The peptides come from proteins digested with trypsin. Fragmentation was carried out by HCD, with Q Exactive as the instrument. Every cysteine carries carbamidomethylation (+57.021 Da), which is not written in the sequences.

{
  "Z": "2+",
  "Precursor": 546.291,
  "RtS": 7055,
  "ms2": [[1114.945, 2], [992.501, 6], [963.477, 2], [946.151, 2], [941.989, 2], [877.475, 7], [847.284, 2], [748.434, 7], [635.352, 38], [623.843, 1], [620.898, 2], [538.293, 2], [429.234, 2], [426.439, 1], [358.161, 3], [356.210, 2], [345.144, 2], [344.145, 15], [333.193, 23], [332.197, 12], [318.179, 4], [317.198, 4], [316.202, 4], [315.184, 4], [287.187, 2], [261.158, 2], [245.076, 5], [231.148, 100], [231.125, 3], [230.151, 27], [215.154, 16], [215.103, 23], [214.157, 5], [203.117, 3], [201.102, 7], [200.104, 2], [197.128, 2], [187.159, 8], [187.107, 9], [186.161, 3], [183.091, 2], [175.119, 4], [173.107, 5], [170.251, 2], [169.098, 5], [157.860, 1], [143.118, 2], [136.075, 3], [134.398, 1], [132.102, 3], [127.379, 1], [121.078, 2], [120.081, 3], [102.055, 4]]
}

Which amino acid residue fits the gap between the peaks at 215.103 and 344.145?
The step is 129.042; glutamate (E) has residue mass 129.043 and matches it.

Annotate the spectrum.
175.119 [y1], 538.293 [y4], 635.352 [y5], 318.179 [y5++], 748.434 [y6], 877.475 [y7], 992.501 [y8], 215.103 [b2], 344.145 [b3], 187.107 [a2], 358.161 [int. DEL], 102.055 [E immonium], 136.075 [Y immonium]

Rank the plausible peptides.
{"VDELPYSIR": 0.99}

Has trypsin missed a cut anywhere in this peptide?
No missed cleavages.

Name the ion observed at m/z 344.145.
m/z 344.145 = b3; the first 3 residues (VDE), charge 1+.

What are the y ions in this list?
y1, y4, y5, y6, y7 and y8.